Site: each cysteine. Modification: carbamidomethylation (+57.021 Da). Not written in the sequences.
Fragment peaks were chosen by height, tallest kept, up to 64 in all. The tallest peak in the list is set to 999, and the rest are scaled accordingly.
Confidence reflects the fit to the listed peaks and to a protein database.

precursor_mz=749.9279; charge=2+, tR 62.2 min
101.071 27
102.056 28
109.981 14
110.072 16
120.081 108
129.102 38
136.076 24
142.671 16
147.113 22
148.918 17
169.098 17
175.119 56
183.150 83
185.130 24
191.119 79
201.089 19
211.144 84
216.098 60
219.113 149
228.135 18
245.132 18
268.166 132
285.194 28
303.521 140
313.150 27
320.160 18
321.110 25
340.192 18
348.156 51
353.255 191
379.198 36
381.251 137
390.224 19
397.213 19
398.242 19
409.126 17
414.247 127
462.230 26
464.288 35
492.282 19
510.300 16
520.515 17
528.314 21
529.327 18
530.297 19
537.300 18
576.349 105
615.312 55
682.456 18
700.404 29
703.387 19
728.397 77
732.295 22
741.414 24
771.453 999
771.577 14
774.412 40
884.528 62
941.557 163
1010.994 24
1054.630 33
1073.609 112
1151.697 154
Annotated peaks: 102.056 -> imm. E; 120.081 -> imm. F; 169.098 -> int PA; 175.119 -> y1; 183.150 -> int PL-CO; 191.119 -> a2; 211.144 -> int PL; 219.113 -> b2; 268.166 -> int PLG; 320.160 -> a3; 348.156 -> b3; 381.251 -> int PLGI; 414.247 -> y4; 510.300 -> y5-NH3; 576.349 -> y11 2+; 615.312 -> b6; 700.404 -> a7; 728.397 -> b7; 741.414 -> p-NH3 2+; 771.453 -> y7; 884.528 -> y8; 941.557 -> y9; 1054.630 -> y10; 1151.697 -> y11
Assignment: FAEPLGIPFIPAAR
ID confidence: firm
Modifications: none
Elemental formula: C73H111N17O17
Share of listed intensity explained: 69%
Protein match: YqeG family HAD IIIA-type phosphatase (KB449_17195, A0ABT6TIQ4)
Location: 78-91
Observed mass: 1497.841 Da

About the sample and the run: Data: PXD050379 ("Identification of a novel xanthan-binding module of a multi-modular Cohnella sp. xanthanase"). In terms of species, the sample is from Cohnella sp. Sample conditions: strain: 56 VKM B-36720; genome: JAZDQE000000000; material: culture supernatant (secretome); extract: in-gel tryptic digest. The digest was prepared with trypsin. Acquisition details: instrument Q Exactive HF, fragmentation HCD.